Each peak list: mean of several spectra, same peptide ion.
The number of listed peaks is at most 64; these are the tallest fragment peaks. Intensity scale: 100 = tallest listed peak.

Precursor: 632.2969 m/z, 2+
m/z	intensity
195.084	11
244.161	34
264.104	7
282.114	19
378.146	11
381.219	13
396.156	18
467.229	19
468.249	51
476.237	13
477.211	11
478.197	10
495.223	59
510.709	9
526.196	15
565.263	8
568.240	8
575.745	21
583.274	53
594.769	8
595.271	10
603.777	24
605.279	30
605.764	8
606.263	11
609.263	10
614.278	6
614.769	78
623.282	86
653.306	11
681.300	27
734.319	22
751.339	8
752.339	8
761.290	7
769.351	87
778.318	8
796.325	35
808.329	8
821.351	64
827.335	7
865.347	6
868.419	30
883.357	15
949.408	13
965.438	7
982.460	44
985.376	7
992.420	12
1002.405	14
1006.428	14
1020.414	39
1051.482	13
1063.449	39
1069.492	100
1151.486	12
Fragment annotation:
244.161	y2
381.219	y3
468.249	y4
583.274	y5
769.351	y6
868.419	y7
982.460	y8
1069.492	y9
603.777	y10++
195.084	b2
282.114	b3
396.156	b4
495.223	b5
681.300	b6
796.325	b7
883.357	b8
1020.414	b9
510.709	b9++
565.263	y5-H2O
751.339	y6-H2O
965.438	y8-NH3
1051.482	y9-H2O
594.769	y10-H2O++
264.104	b3-H2O
378.146	b4-H2O
477.211	b5-H2O
478.197	b5-NH3
778.318	b7-H2O
865.347	b8-H2O
1002.405	b9-H2O
467.229	a5
653.306	a6
992.420	a9
623.282	prec-H2O++
526.196	int(WN[Deamidated]SH)
595.271	y10-H2O++ isotope
First choice: GHSNVWN[Deamidated]SHPK
ID confidence: 0.99
Alternatives: none
PTMs: deamidation on N7
Molecular formula: C55H78N18O17
Residues whose order the peaks leave open: P10-K11

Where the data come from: This one is from Zea mays. Ions fragmented via CID.